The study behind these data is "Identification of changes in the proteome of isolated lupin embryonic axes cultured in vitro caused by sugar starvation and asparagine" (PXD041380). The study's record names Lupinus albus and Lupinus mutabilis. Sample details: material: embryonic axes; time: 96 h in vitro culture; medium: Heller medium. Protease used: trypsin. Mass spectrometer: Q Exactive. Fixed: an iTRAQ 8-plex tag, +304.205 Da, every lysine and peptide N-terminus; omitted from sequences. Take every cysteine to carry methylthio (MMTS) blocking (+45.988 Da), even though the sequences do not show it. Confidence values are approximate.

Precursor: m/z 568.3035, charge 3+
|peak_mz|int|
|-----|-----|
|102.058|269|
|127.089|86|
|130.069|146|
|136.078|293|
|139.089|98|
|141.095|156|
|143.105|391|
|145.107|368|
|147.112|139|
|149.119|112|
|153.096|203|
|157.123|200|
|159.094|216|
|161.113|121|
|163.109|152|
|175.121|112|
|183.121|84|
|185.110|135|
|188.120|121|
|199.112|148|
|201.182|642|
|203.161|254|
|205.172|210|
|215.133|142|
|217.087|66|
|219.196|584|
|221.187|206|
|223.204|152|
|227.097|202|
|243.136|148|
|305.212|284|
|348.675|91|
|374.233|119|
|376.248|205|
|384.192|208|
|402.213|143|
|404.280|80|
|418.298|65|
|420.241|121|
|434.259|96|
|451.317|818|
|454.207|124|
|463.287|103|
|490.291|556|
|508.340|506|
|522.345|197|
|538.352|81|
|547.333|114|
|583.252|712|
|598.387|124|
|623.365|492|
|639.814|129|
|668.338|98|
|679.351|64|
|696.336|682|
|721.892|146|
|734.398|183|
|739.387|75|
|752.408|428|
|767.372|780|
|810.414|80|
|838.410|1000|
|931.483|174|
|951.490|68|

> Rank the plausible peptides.
* CEIAAIEDGK - 99%

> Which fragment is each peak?
451.32: y1, 508.34: y2, 623.37: y3, 752.41: y4, 454.21: b1, 583.25: b2, 696.34: b3, 767.37: b4, 838.41: b5, 951.49: b6, 734.40: y4-H2O, 668.34: a3, 810.41: a5, 305.21: whole tag

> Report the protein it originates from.
Putative villin headpiece, villin/Gelsolin, ADF-H/Gelsolin-like domain-containing protein (Lalb_Chr18g0052501, A0A6A4NUB9, Lupinus albus), residues 208 to 217 (shared; other genes: 1).